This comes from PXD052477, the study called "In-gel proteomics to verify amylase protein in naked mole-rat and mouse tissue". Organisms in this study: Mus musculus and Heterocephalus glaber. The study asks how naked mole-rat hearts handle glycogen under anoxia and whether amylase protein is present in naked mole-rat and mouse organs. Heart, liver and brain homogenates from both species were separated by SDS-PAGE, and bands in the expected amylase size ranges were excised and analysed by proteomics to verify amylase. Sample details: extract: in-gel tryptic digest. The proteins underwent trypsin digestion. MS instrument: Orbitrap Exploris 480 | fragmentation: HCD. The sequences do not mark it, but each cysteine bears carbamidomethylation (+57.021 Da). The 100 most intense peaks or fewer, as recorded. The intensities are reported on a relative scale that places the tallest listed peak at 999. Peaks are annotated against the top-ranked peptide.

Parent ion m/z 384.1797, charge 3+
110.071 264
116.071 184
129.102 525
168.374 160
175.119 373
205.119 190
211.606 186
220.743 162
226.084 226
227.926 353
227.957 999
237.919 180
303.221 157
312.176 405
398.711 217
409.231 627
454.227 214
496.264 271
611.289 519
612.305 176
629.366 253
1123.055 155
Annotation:
* 175.119 = y1
* 312.176 = y2
* 409.231 = y3
* 205.119 = y3 2+
* 496.264 = y4
* 611.289 = y5
* 398.711 = y7 2+
* 226.084 = b2
* 454.227 = y8-H2O 2+
* 110.071 = imm. H
Suggested sequence: (-17.03)-QNEGKDSPHR
Probability correct: 99%
Formula: C46H71N17O18
Theoretical neutral mass: 1149.5163 Da
Precursor mass error: +0.8 ppm
Matched intensity: 49%
Bond coverage: 7 of 9
Observed mass: 1149.517 Da
Order taken from the database: Q1-N2, G4-K5